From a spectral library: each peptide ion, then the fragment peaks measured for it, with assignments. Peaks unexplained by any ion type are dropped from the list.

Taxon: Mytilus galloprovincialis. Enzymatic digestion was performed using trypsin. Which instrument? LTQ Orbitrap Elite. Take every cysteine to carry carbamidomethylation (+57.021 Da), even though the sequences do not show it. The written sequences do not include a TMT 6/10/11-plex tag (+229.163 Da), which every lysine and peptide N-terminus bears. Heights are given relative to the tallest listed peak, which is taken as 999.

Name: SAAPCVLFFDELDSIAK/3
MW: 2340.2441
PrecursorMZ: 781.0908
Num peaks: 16
120.080 564 imm F
230.170 680 intact tag
317.202 65 b1
376.275 428 y1
388.239 243 b2
392.144 121 FDE internal
447.313 568 y2
459.276 878 b3
560.397 107 y3
647.427 188 y4
688.363 244 a5
716.359 932 b5
762.453 221 y5
787.432 287 a6
815.428 999 b6
928.510 188 b7
Confidence in the match: high, 99%

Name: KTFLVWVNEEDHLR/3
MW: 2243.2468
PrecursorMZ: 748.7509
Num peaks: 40
102.054 41 imm E
110.070 425 imm H
120.080 90 imm F
158.091 39 y1-NH3
159.090 552 imm W
175.118 401 y1
223.154 85 HL-CO internal
225.097 42 DH-CO internal
230.168 768 intact tag
251.149 105 HL internal
253.092 42 DH internal
258.158 86 VW-CO internal
271.175 43 y2-NH3
286.153 49 VW internal
288.201 110 y2
344.739 57 b2^2+
366.176 42 DHL internal
382.133 52 EDH internal
408.232 229 y3-NH3
425.259 722 y3
523.259 51 y4-NH3
540.285 41 y4
559.428 51 a1
587.423 135 b1
669.325 142 y5
688.470 91 b2
798.368 57 y6
807.543 698 a3
835.537 623 b3
895.388 188 y7-NH3
912.410 346 y7
920.627 563 a4
948.620 999 b4
994.449 67 y8-NH3
1011.476 331 y8
1047.694 528 b5
1179.542 40 y9-H2O
1180.523 77 y9-NH3
1197.558 340 y9
1296.617 207 y10
Confidence in the match: high, 99%

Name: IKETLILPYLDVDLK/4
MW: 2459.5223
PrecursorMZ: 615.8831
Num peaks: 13
230.168 322 intact tag
376.273 671 y1
489.231 231 PYLD internal
489.356 526 y2
586.374 75 y3-H2O
604.382 856 y3
635.425 201 b7^2+
703.449 207 y4
818.481 361 y5
930.593 416 b4
1015.680 146 a5
1043.672 999 b5
1156.752 880 b6
Confidence in the match: high, 99%